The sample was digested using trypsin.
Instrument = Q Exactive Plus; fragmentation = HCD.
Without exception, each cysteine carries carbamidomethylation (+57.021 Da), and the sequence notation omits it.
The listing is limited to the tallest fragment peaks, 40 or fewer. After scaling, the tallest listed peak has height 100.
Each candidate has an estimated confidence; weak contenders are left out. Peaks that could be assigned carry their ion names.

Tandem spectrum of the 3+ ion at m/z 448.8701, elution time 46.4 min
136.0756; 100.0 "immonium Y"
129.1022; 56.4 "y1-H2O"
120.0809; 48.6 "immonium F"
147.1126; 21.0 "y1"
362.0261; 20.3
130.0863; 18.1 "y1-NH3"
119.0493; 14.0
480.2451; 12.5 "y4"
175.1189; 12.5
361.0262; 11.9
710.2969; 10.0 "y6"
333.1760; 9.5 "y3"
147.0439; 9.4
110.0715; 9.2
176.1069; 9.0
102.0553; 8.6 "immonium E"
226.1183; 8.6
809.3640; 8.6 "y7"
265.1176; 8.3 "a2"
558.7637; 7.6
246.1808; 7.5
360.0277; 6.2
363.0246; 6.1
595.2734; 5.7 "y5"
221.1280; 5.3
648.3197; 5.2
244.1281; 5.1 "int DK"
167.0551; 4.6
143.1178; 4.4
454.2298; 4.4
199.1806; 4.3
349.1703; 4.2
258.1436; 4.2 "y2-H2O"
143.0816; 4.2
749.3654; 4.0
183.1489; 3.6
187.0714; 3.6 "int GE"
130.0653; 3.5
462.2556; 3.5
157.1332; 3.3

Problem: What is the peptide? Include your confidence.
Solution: YEDKVDDFGEK
Match confidence: very high

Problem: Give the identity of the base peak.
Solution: Ion: immonium Y. m/z: 136.0756. Corresponds to the immonium ion of tyrosine.

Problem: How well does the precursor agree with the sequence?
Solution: From the calculated m/z, 448.8700, an error of +0.3 ppm follows.

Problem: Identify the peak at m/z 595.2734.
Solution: That's y5 at m/z 595.2734, in other words the last 5 residues (DFGEK), charge 1+.